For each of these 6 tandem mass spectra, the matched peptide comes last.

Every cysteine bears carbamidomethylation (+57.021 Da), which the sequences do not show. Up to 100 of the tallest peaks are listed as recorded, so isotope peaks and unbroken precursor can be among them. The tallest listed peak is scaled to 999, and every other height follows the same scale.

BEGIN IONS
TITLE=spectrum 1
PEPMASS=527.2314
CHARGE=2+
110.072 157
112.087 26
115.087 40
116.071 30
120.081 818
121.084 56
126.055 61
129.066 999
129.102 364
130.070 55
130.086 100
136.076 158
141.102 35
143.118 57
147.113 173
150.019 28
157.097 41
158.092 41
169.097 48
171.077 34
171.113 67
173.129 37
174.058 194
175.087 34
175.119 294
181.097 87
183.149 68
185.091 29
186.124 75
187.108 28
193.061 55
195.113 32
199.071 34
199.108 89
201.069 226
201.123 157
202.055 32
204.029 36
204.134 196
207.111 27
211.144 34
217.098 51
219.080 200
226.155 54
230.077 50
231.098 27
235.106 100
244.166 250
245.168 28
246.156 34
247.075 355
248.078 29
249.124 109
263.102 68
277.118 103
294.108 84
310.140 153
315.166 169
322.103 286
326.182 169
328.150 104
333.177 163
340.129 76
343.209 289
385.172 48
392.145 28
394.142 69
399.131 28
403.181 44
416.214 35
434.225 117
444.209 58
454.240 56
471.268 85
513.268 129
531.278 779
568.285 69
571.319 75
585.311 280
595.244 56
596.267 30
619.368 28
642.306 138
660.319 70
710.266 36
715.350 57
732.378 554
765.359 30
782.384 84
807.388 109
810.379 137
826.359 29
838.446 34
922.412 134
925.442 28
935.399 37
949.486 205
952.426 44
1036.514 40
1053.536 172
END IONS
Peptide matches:
1) MDFEPTEGK (confidence 0.99)
Molecular formula: C45H68N10O17S
Backbone bonds with an ion: 8 of 8
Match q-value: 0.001
Residues the ladder does not order: none
Labelled peaks: 120.081 [Imm-F], 121.084 [Imm-F 13C], 129.102 [y1-H2O], 130.086 [y1-NH3], 147.113 [y1], 186.124 [y2-H2O], 187.108 [y2-NH3], 204.134 [y2], 219.080 [a2], 247.075 [b2], 248.078 [b2 13C], 310.140 [int EPT-H2O], 315.166 [y3-H2O], 328.150 [int EPT], 333.177 [y3], 385.172 [int PTEG], 392.145 [int DFE], 394.142 [b3], 416.214 [y4-H2O], 434.225 [y4], 513.268 [y5-H2O], 531.278 [y5], 642.306 [y6-H2O], 660.319 [y6], 807.388 [y7], 922.412 [y8]

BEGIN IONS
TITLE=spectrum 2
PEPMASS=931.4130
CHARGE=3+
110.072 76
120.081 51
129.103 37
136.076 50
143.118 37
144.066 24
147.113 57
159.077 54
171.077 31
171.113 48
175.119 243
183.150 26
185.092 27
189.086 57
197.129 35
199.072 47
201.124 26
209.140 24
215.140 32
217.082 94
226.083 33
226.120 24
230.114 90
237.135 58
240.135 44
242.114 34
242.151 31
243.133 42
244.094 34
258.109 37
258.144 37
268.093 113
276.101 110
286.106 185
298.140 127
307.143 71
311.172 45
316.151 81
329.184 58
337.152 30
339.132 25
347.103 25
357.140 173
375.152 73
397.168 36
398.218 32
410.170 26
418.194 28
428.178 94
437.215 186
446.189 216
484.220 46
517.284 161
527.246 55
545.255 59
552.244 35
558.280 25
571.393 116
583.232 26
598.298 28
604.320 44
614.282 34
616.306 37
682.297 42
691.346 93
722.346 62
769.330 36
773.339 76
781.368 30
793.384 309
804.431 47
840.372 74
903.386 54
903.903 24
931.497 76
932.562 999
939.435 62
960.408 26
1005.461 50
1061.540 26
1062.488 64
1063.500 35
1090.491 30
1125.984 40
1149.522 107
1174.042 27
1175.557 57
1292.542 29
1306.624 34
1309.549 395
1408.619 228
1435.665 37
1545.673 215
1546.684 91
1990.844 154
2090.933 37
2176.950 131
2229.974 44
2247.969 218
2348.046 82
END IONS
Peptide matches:
1) DTSAAVASVADCVHVCSGPDAGLDFDR (confidence 0.99)
Molecular formula: C114H178N34O44S2
Backbone bonds with an ion: 18 of 26
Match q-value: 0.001
Source protein: Rab proteins geranylgeranyltransferase component A (LOC118263436, A0A9R0EGD4)
Residues the ladder does not order: D1-T2, S3-A4, S8-V9, D11-V13, P19-D20, G22-L23, F25-D26
Labelled peaks: 110.072 [Imm-H], 120.081 [Imm-F], 143.118 [int AV-CO], 159.077 [int SA], 171.113 [int AV], 175.119 [y1], 189.086 [a2], 199.072 [b2-H2O], 209.140 [int VH-CO], 217.082 [b2], 230.114 [int SAA], 237.135 [int VH], 240.135 [int VAS-H2O], 242.114 [int SGP], 242.151 [int AAV], 244.094 [int DAG], 258.144 [int VAS], 286.106 [b3-H2O], 329.184 [int SAAV], 347.103 [int ADC], 357.140 [b4-H2O], 375.152 [b4], 397.168 [int CVH], 418.194 [a5], 428.178 [b5-H2O], 437.215 [y3], 446.189 [b5], 527.246 [b6-H2O], 545.255 [b6], 552.244 [y4], 722.346 [y6], 773.339 [y14^2], 793.384 [y7], 960.408 [y17^2], 1005.461 [y9], 1062.488 [y10], 1063.500 [y10 13C], 1149.522 [y11], 1174.042 [y22^2], 1292.542 [y12-NH3], 1309.549 [y12], 1408.619 [y13], 1545.673 [y14], 1546.684 [y14 13C], 1990.844 [y18], 2176.950 [y20], 2229.974 [y21-H2O], 2247.969 [y21]

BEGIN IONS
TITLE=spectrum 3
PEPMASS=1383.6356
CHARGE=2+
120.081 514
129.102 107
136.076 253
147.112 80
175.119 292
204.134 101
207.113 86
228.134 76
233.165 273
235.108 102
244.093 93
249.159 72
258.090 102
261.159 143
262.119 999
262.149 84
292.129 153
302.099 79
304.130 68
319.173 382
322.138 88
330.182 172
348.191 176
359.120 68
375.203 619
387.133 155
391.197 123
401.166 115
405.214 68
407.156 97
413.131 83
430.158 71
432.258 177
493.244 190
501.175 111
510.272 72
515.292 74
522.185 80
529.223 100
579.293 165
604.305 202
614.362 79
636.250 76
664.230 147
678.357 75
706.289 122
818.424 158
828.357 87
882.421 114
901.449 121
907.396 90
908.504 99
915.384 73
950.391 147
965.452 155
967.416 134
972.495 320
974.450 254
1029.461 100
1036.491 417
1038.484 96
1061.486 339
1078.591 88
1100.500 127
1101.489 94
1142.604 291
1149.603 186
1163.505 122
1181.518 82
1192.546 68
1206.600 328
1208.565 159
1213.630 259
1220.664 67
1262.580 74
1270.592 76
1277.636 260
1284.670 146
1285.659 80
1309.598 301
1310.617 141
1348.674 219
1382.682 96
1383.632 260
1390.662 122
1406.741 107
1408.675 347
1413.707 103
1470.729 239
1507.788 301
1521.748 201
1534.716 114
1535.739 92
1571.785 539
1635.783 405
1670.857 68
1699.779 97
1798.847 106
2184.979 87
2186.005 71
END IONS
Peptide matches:
1) FISFSPCENYIVTFSPTGDRGEDK (confidence 0.99)
Molecular formula: C123H180N30O41S
Backbone bonds with an ion: 11 of 23
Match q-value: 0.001
Source protein: Eukaryotic translation initiation factor 3 subunit B (LOC118264488, A0A2H1VIP1)
Residues the ladder does not order: F1-I2, F4-S5, P6-E8, N9-Y10, T13-F14, P16-D19, R20-D23
Labelled peaks: 120.081 [Imm-F], 129.102 [y1-H2O], 136.076 [Imm-Y], 147.112 [y1], 233.165 [a2], 261.159 [b2], 302.099 [int GED], 304.130 [int SFS-H2O], 322.138 [int SFS], 330.182 [b3-H2O], 348.191 [b3], 387.133 [int PCE], 391.197 [int NYI], 407.156 [int ENY], 501.175 [int PCEN], 604.305 [y5], 974.450 [y9], 1061.486 [y10], 1309.598 [y12], 1383.632 [prec^2], 1390.662 [y13-H2O], 1408.675 [y13], 1521.748 [y14], 1798.847 [y16], 2184.979 [y19]

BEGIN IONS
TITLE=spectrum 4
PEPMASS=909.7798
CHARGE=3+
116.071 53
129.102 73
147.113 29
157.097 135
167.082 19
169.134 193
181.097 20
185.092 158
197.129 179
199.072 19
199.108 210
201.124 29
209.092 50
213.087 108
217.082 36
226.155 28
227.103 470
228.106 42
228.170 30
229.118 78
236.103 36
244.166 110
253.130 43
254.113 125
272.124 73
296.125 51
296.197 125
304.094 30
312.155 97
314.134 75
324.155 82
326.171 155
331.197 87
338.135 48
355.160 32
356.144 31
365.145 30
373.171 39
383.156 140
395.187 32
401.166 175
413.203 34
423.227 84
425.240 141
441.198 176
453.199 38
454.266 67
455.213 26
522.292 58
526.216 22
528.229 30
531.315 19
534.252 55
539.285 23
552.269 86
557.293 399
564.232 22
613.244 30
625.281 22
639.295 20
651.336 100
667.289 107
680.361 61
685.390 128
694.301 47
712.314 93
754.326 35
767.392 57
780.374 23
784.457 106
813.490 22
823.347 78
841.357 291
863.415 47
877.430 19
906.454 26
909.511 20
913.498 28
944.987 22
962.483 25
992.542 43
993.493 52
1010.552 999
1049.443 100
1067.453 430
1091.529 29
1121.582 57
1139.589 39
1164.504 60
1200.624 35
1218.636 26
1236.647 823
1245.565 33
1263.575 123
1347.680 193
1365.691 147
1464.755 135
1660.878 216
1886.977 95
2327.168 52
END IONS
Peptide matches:
1) SPSEPDVEPEPVVEPEPEVKPESPK (confidence 0.99)
Molecular formula: C120H187N27O45
Backbone bonds with an ion: 20 of 24
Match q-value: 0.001
Residues the ladder does not order: S1-P2, P5-D6, P9-E10, P21-E22
Labelled peaks: 129.102 [y1-H2O], 147.113 [y1], 157.097 [a2], 167.082 [b2-H2O], 169.134 [int PV-CO], 185.092 [b2], 197.129 [int PV], 199.072 [int SE-H2O], 199.108 [int EP-CO], 201.124 [int VE-CO], 209.092 [int EP-H2O], 213.087 [int PD], 217.082 [int SE], 226.155 [y2-H2O], 227.103 [int EP], 228.106 [int EP 13C], 228.170 [int VK], 229.118 [int VE], 244.166 [y2], 254.113 [b3-H2O], 272.124 [b3], 296.125 [int PSE-H2O], 296.197 [int PVV], 312.155 [int PDV], 314.134 [int PSE], 324.155 [int PEP], 326.171 [int VEP], 331.197 [y3], 338.135 [int EPE-H2O], 356.144 [int EPE], 373.171 [a4], 383.156 [b4-H2O], 401.166 [b4], 423.227 [int PEPV], 425.240 [int EPVV], 441.198 [int EPDV], 453.199 [int EPEP], 454.266 [int PEVK], 455.213 [int VEPE], 522.292 [int PEPVV], 526.216 [int PSEPD], 539.285 [y5-H2O], 552.269 [int PEPEV], 557.293 [y5], 613.244 [b6], 625.281 [int PSEPDV], 651.336 [int PEPVVE], 667.289 [int PDVEPE], 680.361 [int PEPEVK], 685.390 [y6], 694.301 [b7-H2O], 712.314 [b7], 784.457 [y7], 823.347 [b8-H2O], 841.357 [b8], 913.498 [y8], 992.542 [y9-H2O], 1010.552 [y9], 1049.443 [b10-H2O], 1067.453 [b10], 1121.582 [y10-H2O], 1139.589 [y10], 1164.504 [b11], 1218.636 [y11-H2O], 1236.647 [y11], 1245.565 [b12-H2O], 1263.575 [b12], 1347.680 [y12-H2O], 1365.691 [y12], 1464.755 [y13], 1660.878 [y15], 1886.977 [y17], 2327.168 [y21]

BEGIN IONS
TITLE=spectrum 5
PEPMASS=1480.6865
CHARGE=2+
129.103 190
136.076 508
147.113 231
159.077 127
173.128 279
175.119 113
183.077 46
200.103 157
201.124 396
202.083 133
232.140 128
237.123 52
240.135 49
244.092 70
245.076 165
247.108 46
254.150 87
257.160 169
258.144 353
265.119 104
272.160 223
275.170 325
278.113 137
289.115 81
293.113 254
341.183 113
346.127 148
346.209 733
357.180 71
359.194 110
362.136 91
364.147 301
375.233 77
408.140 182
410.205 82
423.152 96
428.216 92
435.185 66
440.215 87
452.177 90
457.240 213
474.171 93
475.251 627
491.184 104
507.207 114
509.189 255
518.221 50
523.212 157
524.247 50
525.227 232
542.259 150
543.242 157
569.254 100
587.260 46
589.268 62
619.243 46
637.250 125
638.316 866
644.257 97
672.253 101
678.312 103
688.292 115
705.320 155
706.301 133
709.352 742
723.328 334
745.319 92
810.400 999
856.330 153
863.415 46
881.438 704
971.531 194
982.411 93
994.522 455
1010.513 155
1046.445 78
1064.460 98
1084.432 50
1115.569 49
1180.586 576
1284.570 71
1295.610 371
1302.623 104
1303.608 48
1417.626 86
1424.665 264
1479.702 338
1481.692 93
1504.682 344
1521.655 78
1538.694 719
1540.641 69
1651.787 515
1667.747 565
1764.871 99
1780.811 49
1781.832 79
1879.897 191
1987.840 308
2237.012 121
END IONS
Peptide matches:
1) SLASSNYGSDVDIINEDGELATAYEAQK (confidence 0.99)
Molecular formula: C125H194N32O51
Backbone bonds with an ion: 21 of 27
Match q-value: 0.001
Residues the ladder does not order: S1-L2, S5-Y7, G8-D10, G18-E19
Labelled peaks: 129.103 [y1-H2O], 136.076 [Imm-Y], 147.113 [y1], 159.077 [int AS], 173.128 [a2], 200.103 [int AQ], 201.124 [b2], 202.083 [int SN], 244.092 [int NE], 245.076 [int ED], 254.150 [b3-H2O], 257.160 [y2-H2O], 258.144 [y2-NH3], 265.119 [int YE-CO], 272.160 [b3], 275.170 [y2], 278.113 [int NY], 289.115 [int SSN], 293.113 [int YE], 341.183 [b4-H2O], 346.209 [y3], 357.180 [int INE], 359.194 [b4], 423.152 [int YGSD], 428.216 [b5-H2O], 435.185 [int AYEA], 452.177 [int SSNY], 457.240 [y4-H2O], 475.251 [y4], 542.259 [b6-H2O], 543.242 [b6-NH3], 638.316 [y5], 705.320 [b7-H2O], 706.301 [b7-NH3], 709.352 [y6], 723.328 [b7], 810.400 [y7], 881.438 [y8], 982.411 [b10], 994.522 [y9], 1064.460 [b11-NH3], 1180.586 [y11], 1295.610 [y12], 1424.665 [y13], 1521.655 [y14-NH3], 1538.694 [y14], 1651.787 [y15], 1764.871 [y16], 1879.897 [y17]

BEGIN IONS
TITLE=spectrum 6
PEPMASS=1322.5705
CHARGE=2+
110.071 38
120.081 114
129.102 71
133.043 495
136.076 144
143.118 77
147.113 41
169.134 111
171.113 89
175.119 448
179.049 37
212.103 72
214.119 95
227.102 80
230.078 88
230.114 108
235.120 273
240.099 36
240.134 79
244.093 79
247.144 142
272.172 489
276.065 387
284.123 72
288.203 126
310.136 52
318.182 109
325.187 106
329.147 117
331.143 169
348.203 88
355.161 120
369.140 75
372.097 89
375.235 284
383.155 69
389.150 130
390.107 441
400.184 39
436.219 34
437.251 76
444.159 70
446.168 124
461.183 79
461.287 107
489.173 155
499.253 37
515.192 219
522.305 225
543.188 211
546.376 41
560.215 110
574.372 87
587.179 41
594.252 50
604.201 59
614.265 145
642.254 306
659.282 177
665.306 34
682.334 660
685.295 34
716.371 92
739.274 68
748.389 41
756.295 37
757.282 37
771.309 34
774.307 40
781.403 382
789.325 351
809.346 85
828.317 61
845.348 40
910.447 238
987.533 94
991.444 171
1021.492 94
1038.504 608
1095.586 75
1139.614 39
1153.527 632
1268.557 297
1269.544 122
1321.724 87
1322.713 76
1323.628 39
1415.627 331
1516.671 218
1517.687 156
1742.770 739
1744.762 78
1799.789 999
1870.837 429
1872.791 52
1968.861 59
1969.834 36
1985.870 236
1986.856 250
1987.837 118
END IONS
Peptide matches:
1) GLCDNVDAGPETFDDQEVCFSLR (confidence 0.99)
Molecular formula: C110H166N30O42S2
Backbone bonds with an ion: 20 of 22
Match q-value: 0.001
Residues the ladder does not order: G1-L2, P10-E11
Labelled peaks: 120.081 [Imm-F], 133.043 [Imm-C(cam)], 143.118 [a2], 171.113 [b2], 175.119 [y1], 214.119 [int NV], 227.102 [int PE], 230.078 [int DN], 244.093 [int DQ], 276.065 [int CD], 284.123 [int GPE], 288.203 [y2], 329.147 [int DNV], 331.143 [b3], 355.161 [int AGPE], 375.235 [y3], 389.150 [int LCD], 390.107 [int CDN], 400.184 [int NVDA], 446.168 [b4], 489.173 [int CDNV], 522.305 [y4], 543.188 [b5-NH3], 560.215 [b5], 642.254 [b6-NH3], 659.282 [b6], 665.306 [y5-NH3], 682.334 [y5], 756.295 [b7-H2O], 757.282 [b7-NH3], 774.307 [b7], 781.403 [y6], 828.317 [b8-NH3], 845.348 [b8], 910.447 [y7], 1038.504 [y8], 1153.527 [y9], 1268.557 [y10], 1415.627 [y11], 1516.671 [y12], 1517.687 [y12 13C], 1742.770 [y14], 1799.789 [y15], 1870.837 [y16], 1985.870 [y17]

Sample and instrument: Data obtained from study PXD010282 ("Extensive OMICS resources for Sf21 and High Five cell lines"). The study covers Spodoptera frugiperda and Trichoplusia ni. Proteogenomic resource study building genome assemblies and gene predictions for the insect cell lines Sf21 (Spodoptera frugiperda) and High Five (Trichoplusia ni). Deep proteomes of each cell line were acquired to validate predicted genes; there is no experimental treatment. Protease used: trypsin. Where isotope peaks gave a fragment's charge, it was converted to its singly charged m/z.